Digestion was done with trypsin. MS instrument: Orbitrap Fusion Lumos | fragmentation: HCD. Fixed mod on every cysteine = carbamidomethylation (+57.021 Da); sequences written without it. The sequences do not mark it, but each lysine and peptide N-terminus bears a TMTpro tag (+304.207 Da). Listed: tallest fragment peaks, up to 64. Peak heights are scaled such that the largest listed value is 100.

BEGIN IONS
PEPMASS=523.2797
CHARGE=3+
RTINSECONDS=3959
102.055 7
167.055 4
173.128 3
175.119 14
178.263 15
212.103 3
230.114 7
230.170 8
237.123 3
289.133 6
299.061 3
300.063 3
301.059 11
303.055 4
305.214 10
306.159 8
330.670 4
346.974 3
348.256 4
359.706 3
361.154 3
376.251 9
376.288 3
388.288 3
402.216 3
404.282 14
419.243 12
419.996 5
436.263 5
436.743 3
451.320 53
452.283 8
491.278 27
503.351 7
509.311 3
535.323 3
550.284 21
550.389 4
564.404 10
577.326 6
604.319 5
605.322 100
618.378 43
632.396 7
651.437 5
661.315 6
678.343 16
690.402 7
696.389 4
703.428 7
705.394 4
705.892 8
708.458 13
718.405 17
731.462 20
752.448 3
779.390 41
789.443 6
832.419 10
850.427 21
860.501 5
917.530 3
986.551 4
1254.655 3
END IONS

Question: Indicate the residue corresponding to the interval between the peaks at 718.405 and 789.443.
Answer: Measured gap 71.038 versus residue mass 71.037: a match to alanine (A).

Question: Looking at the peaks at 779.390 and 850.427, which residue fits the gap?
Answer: The gap amounts to 71.037; the matching residue is alanine (A) at residue mass 71.037.

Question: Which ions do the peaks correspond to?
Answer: 175.119 = y1+ +R | 306.159 = y2+ +M | 419.243 = y3+ +L | 550.284 = y4+ +M | 678.343 = y5+ +Q | 779.390 = y6+ +T | 850.427 = y7+ +A | 376.251 = b1+ +A | 491.278 = b2+ +D | 605.322 = b3+ +N | 718.405 = b4+ +L | 789.443 = b5+ +A | 289.133 = y2-NH3+ | 402.216 = y3-NH3+ | 661.315 = y5-NH3+ | 832.419 = y7-H2O+ | 348.256 = a1+ | 577.326 = a3+ | 212.103 = internal TQ-H2O | 230.114 = internal TQ | 361.154 = internal TQM | 305.214 = intact tag

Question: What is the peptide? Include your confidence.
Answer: ADNLATQMLMR
Confidence: very strong

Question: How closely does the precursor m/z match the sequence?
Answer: The deviation from the calculated m/z of 523.2800 is -0.6 ppm.

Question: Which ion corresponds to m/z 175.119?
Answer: mz=175.119; ion=y1+; description=the last residue (R), charge 1+

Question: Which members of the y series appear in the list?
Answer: y1, y2, y3, y4, y5, y6 and y7.

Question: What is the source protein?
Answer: Sarcalumenin (Srl, Q7TQ48), residues 256 to 266.